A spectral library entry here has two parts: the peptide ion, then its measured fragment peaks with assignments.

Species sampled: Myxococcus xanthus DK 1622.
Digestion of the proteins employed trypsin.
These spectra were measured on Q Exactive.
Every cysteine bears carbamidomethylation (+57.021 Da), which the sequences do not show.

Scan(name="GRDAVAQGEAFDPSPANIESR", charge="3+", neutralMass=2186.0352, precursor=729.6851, mz_array=[157.097, 169.097, 171.113, 173.092, 175.119, 185.092, 187.072, 187.144, 191.117, 200.104, 201.087, 219.112, 235.144, 258.108, 262.151, 263.102, 300.154, 334.141, 357.178, 369.140, 378.189, 391.193, 393.709, 442.715, 478.232, 485.752, 499.261, 504.279, 513.315, 570.298, 579.796, 588.313, 618.317, 689.359, 698.360, 702.395, 718.380, 720.348, 720.862, 755.379, 777.376, 786.409, 811.406, 812.413, 856.430, 873.441, 883.436, 884.424, 926.488, 927.479, 928.471, 945.460, 952.489, 953.483, 955.463, 960.508, 970.495, 975.489, 1074.533, 1085.528, 1088.587, 1102.527, 1158.583, 1217.558], intensity_array=[109, 37, 46, 86, 216, 150, 196, 44, 45, 59, 86, 32, 40, 98, 104, 84, 36, 101, 32, 47, 31, 48, 293, 35, 40, 109, 163, 48, 87, 140, 52, 96, 100, 49, 198, 97, 39, 35, 47, 109, 86, 440, 45, 130, 34, 154, 53, 260, 84, 107, 40, 108, 36, 84, 298, 40, 999, 35, 76, 147, 33, 47, 49, 377], ion=["internal PS-CO", "internal PA", "internal AV", "internal EA-CO", "y1+", "internal PS", "internal DA", "", "internal AF-CO", "internal AQ", "internal EA", "internal AF", "", "internal GEA", "y2+", "internal FD", "", "internal AFD", "internal NIE", "", "b8++", "y3+", "y7++", "b9++", "b10++", "y9++", "b5+", "y4+", "", "b6+", "", "", "y5+", "y6+", "b7+", "", "", "", "", "b8+", "", "y7+", "", "", "a9+", "y8+", "", "b9+", "", "", "", "", "y9-H2O+", "", "b10+", "", "y9+", "", "a11+", "y10+", "", "b11+", "", "b12+"])
Match probability: 99%

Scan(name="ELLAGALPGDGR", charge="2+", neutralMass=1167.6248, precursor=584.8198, mz_array=[84.045, 84.082, 86.097, 88.040, 101.071, 102.055, 104.053, 110.072, 120.081, 129.066, 129.102, 130.086, 136.076, 147.113, 155.118, 157.134, 158.092, 166.086, 169.134, 170.093, 171.113, 173.056, 173.128, 175.119, 183.112, 183.149, 185.128, 191.118, 197.128, 200.103, 201.123, 215.139, 218.095, 225.124, 232.140, 242.150, 243.134, 246.092, 247.111, 285.192, 310.212, 313.187, 338.207, 356.218, 371.193, 409.244, 442.229, 466.268, 484.215, 501.242, 537.290, 557.305, 563.274, 614.325, 635.350, 675.857, 685.364, 725.390, 742.384, 813.420, 870.510, 925.437, 926.506, 971.564], intensity_array=[108, 119, 999, 39, 102, 82, 87, 112, 209, 57, 145, 47, 213, 76, 44, 117, 47, 75, 266, 81, 35, 37, 45, 193, 36, 45, 70, 36, 240, 62, 37, 663, 79, 92, 381, 64, 669, 59, 36, 36, 45, 64, 150, 112, 35, 37, 44, 103, 80, 593, 39, 54, 42, 171, 43, 192, 104, 87, 600, 471, 43, 61, 178, 132], ion=["Imm-E-H2O", "", "Imm-L/I", "Imm-D", "internal AG-CO", "a1+", "", "", "", "internal AG", "", "", "", "", "", "internal LA-CO", "y1-NH3+", "", "", "", "", "internal GD", "", "y1+", "", "", "internal LA", "", "", "internal AGA", "", "a2+", "", "b2-H2O+", "y2+", "internal LAG", "b2+", "", "", "", "", "internal LAGA", "b3-H2O+", "b3+", "", "b4-H2O+", "", "b5-H2O+", "y5-NH3+", "y5+", "", "", "", "y6+", "", "", "y7+", "", "y8+", "y9+", "", "", "y10+", ""])
Match probability: 99%

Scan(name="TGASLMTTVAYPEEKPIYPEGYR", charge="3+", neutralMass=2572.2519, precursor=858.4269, mz_array=[185.092, 201.124, 227.103, 230.113, 240.134, 254.151, 258.145, 272.162, 284.161, 298.175, 299.135, 302.172, 316.133, 317.146, 323.171, 327.167, 341.182, 356.146, 367.200, 373.209, 384.226, 385.214, 394.213, 395.207, 402.237, 412.220, 430.230, 474.243, 484.240, 498.249, 504.250, 518.259, 543.260, 561.270, 561.805, 621.300, 644.329, 647.303, 649.308, 739.370, 784.362, 820.901, 821.402, 829.467, 856.417, 897.446, 905.955, 956.477, 994.501, 1007.002, 1007.504, 1071.559, 1072.536, 1122.589, 1129.555, 1171.629, 1172.606, 1251.643, 1272.667, 1380.691, 1477.733, 1640.801, 1642.826, 1711.843], intensity_array=[128, 162, 139, 248, 222, 83, 71, 142, 127, 98, 313, 73, 76, 214, 85, 81, 160, 277, 58, 178, 128, 66, 76, 136, 135, 260, 156, 76, 349, 66, 61, 70, 127, 84, 58, 313, 59, 96, 59, 505, 167, 195, 257, 344, 178, 84, 129, 142, 999, 215, 339, 81, 315, 166, 80, 68, 64, 97, 161, 83, 921, 151, 71, 159], ion=["", "internal SL", "internal PE", "b3+", "internal EK-H2O", "internal ASL-H2O", "internal EK", "internal ASL", "internal TTV-H2O", "", "b4-H2O+", "internal TTV", "", "b4+", "", "", "", "internal PEE", "", "internal TTVA", "", "", "", "y3+", "a5+", "b5-H2O+", "b5+", "", "internal PEEK", "", "", "", "b6-H2O+", "b6+", "y9++", "y5+", "", "", "", "y12++", "y6+", "y13++", "y13++ iso1", "", "y14++", "y7+", "y15++", "y16++", "y8+", "y17++", "y17++ iso1", "", "", "y9+", "", "", "", "y10+", "", "y11+", "y12+", "y13+", "", "y14+"])
Match probability: 99%